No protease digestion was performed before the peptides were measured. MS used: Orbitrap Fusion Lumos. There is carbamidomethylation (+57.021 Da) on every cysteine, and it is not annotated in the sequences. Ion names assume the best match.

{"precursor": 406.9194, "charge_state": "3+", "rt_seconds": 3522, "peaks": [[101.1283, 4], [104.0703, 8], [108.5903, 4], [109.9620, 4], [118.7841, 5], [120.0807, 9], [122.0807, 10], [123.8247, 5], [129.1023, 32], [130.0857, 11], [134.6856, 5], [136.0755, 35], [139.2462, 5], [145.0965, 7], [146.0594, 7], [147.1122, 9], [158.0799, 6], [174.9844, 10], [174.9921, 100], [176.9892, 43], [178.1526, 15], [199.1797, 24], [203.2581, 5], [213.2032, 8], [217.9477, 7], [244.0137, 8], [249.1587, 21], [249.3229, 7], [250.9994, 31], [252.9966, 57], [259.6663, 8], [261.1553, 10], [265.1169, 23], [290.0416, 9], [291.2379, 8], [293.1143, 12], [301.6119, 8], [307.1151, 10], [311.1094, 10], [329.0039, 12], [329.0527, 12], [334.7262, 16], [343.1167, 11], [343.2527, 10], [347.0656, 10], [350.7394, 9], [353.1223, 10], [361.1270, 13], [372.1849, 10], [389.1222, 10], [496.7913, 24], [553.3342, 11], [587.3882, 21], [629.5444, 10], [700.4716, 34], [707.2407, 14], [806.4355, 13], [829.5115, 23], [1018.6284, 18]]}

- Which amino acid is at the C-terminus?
  K, lysine.

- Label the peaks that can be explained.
  147.1122 (y1); 145.0965 (y3++); 587.3882 (y6); 700.4716 (y7); 350.7394 (y7++); 829.5115 (y8); 496.7913 (y9++); 553.3342 (y10++); 129.1023 (y1-H2O); 130.0857 (y1-NH3); 199.1797 (a2); 136.0755 (Imm-Y)

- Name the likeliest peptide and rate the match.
  LLYEIGKLAAK
Assignment confidence: almost certain

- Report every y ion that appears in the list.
  y1, y3, y6, y7, y8, y9 and y10.

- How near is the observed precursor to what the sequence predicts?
  The calculated m/z is 406.9201, so the error is -1.6 ppm.

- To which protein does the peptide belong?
  Hydroxylysine kinase (HYKK, A2RU49), residues 143 to 153.